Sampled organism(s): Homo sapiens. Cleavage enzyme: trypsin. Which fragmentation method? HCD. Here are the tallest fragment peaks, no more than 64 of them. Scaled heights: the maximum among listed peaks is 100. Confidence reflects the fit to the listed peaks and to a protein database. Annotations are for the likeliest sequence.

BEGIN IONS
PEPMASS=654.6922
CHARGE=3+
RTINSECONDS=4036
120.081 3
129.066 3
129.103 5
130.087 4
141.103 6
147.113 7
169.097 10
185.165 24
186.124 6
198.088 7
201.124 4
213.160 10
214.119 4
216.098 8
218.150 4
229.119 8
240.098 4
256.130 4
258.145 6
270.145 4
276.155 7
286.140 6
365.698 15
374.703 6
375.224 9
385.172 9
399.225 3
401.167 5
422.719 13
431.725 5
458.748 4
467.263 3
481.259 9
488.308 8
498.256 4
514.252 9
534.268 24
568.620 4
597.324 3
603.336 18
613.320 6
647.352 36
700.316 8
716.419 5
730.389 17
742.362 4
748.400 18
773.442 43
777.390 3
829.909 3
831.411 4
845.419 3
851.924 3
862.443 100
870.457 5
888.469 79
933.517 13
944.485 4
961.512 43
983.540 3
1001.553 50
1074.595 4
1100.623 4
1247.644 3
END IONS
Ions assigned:
y1+ +K 147.113
y2+ +E 276.155
y3+ +V 375.224
y4+ +L 488.308
y5+ +D 603.336
y6+ +I 716.419
y7+ +G 773.442
y8+ +D 888.469
y9+ +L 1001.553
y10+ +V 1100.623
b4+ 534.268
b5+ +I 647.352
b6+ +T 748.400
b6++ 374.703
b7+ +N 862.443
b7++ 431.725
b8+ +V 961.512
b8++ 481.259
b9+ +L 1074.595
y1-H2O+ 129.103
y1-NH3+ 130.087
y2-H2O+ 258.145
y8-H2O+ 870.457
y9-H2O+ 983.540
b6-H2O+ 730.389
b6-H2O++ 365.698
b7-NH3+ 845.419
b7-H2O++ 422.719
b8-NH3+ 944.485
a8+ 933.517
int(VL-CO) 185.165
int(NV-CO) 186.124
int(TN-H2O) 198.088
int(DI-CO) 201.124
int(VL) 213.160
int(NV) 214.119
int(TN) 216.098
int(DI) 229.119
int(LDG) 286.140
int(LDGI) 399.225
int(DGID) 401.167
Shortlist:
1. RVYDITNVLDGIDLVEK - 99%
PTMs: none; Chemical formula: C87H144N22O29; Precursor error: +4.0 ppm; Share of listed intensity explained: 86%; Cleavages seen: 13 of 16; Protein: Transcription factor E2F6 (E2F6, O75461); Residues: 102-118; Taxon: Homo sapiens; Observed mass: 1961.055 Da; Order not fixed by the main ion series: R1-D4